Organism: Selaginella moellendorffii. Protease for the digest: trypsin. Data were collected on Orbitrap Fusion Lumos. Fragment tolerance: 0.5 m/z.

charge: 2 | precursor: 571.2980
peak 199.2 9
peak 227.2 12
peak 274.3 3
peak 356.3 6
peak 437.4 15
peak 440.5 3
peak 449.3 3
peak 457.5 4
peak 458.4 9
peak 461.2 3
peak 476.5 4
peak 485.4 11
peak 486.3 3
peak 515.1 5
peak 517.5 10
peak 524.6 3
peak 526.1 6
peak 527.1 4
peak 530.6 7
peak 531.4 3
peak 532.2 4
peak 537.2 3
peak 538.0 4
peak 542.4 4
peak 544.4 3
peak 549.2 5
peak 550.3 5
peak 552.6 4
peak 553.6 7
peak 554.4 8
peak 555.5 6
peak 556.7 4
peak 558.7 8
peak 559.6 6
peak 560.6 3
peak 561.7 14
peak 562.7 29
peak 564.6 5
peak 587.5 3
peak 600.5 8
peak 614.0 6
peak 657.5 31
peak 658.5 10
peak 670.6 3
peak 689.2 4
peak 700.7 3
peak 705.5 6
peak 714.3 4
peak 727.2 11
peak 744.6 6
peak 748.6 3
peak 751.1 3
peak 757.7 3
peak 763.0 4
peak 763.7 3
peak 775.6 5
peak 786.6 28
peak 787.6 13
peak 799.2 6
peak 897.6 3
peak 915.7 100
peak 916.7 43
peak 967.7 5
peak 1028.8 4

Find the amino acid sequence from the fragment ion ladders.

With a charge of 2+, the precursor at m/z 571.2980 amounts to 1140.581 Da as a neutral molecule.

y ions: C-terminus first, starting mass water plus a proton (19.018):
y2 274.3: +255.3 = a gap (could be R + V, in either order)
y3 437.4: +163.1 = Y
y4 600.5: +163.1 = Y
y5 657.5: +57.0 = G
y6 786.6: +129.1 = E
y7 915.7: +129.1 = E
What remains between the final y ion and the whole peptide (MH+)? 225.9 = a gap (could be E + P, or L/I + L/I, in either order)

b fragments, read from the N-terminus, starting with one proton (1.007):
b2 227.2: +226.2 = a gap (could be E + P, or L/I + L/I, in either order)
b3 356.3: +129.1 = E
b4 485.4: +129.1 = E
b5 542.4: +57.0 = G
b6 705.5: +163.1 = Y
b8 967.7: +262.2 = a gap (could be D + F, or D + M(+15.99), or M + M, or V + Y, in either order)
MH+ - H2O - last b ion: 155.9 = R

Joining the ladders at b 967.7 and y 274.3: 99.4 = V

What the steps support is <gap 226.2>EEGYYVR; they leave the rest open.

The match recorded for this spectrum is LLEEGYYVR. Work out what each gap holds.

226.2: LL, 226.168 by calculation
Whole peptide: calculated 1140.582 Da, measured 1140.581.

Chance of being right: 99%
Peak assignments:
199.2,a2
227.2,b2
274.3,y2
356.3,b3
437.4,y3
458.4,y7^2
485.4,b4
486.3,b4 isotope
542.4,b5
562.7,precursor-H2O^2
600.5,y4
657.5,y5
658.5,y5 isotope
705.5,b6
786.6,y6
787.6,y6 isotope
897.6,y7-H2O
915.7,y7
916.7,y7 isotope
967.7,b8